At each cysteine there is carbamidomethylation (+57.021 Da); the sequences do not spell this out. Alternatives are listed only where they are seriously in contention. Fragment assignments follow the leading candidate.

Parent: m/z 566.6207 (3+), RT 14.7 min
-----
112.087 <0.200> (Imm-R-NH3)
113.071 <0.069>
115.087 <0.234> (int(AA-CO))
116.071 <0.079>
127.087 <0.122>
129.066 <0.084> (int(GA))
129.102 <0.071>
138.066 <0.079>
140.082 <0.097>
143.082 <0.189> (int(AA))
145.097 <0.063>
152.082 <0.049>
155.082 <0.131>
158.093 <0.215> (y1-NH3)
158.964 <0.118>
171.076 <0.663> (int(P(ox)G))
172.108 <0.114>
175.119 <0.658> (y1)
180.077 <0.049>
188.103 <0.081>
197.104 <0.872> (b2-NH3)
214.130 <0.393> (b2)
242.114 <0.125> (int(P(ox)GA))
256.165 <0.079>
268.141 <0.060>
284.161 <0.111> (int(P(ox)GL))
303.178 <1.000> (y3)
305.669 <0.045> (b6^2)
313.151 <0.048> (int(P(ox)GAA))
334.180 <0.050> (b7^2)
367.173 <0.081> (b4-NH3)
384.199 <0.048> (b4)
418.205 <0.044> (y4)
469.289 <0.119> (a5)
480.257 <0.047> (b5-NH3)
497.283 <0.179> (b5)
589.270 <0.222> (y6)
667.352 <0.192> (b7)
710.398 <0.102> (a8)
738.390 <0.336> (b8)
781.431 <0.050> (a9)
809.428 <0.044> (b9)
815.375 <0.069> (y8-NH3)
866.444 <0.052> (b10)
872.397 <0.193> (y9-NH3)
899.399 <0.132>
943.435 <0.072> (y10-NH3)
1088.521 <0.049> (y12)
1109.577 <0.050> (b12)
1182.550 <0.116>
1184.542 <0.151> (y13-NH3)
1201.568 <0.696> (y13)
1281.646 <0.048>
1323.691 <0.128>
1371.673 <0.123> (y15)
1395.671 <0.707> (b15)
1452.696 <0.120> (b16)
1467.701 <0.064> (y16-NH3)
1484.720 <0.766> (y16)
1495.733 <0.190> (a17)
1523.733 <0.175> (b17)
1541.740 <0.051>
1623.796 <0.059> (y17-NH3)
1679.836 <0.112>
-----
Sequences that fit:
  GRP(ox)GLP(ox)GAAGSRGNDGAR [90%]
Modifications: oxidation on P3 and oxidation on P6; Matched intensity: 84%; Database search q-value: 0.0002; Protein match: Collagen type III alpha 1 chain (COL3A1, A0A9L0T3T3); Residues: 306-323; Residues the ladder does not order: G1-R2, S11-R12, G13-N14

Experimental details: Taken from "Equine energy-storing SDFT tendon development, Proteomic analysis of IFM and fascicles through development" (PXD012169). Origin (species): Equus caballus. Sample details: material: superficial digital flexor tendon fascicles; time: 1-2 years. Proteins were proteolysed with trypsin. The peptides were measured on Q Exactive.